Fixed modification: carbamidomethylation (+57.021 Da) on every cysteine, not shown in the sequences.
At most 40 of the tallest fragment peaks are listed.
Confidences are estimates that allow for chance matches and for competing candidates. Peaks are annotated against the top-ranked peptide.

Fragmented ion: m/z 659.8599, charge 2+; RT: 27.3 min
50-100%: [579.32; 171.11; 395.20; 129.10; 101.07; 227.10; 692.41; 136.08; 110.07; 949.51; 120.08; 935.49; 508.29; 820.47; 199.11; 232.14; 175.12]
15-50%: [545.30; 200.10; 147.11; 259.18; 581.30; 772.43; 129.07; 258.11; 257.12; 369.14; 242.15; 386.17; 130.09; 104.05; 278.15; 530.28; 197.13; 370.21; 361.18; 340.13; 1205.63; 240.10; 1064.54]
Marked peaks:
175.12  y1 +R
232.14  y2 +G
395.20  y3 +Y
508.29  y4 +I
579.32  y5 +A
692.41  y6 +L
820.47  y7 +Q
949.51  y8 +E
1205.63  y11 +GAQ
171.11  b2 +IG
242.15  b3 +A
370.21  b4 +Q
530.28  y9-H2O^2
129.07  internal-GA
200.10  internal-AQ
240.10  internal-QE-H2O
257.12  internal-GAQ
258.11  internal-QE
386.17  internal-QEQ
101.07  immonium Q
136.08  immonium Y
Proposed peptide: IGAQEQLAIYGR (almost certain)
PTMs: none
Formula: C58H95N17O18
Monoisotopic mass: 1317.7041 Da
Intensity explained: 58%
Cleavages seen: 11 of 11
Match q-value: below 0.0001
Protein match: Flagellar biosynthesis protein FlhF (flhF, B6EJC2)
Position in protein: 311-322
Precursor neutral mass: 1317.705 Da
Order taken from the database: none
Probable second peptide in the scan: GTPEYNIALGER, charge 2, m/z 660.33; its peaks: y3 361.18, y5 545.30, y7 772.43, y8 935.49, y9 1064.54

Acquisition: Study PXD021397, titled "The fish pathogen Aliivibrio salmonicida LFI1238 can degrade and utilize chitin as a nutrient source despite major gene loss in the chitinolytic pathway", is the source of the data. Sampled organism(s): Aliivibrio salmonicida LFI1238. Digestion of the proteins employed trypsin. Fragmentation was carried out by HCD, with Q Exactive as the instrument.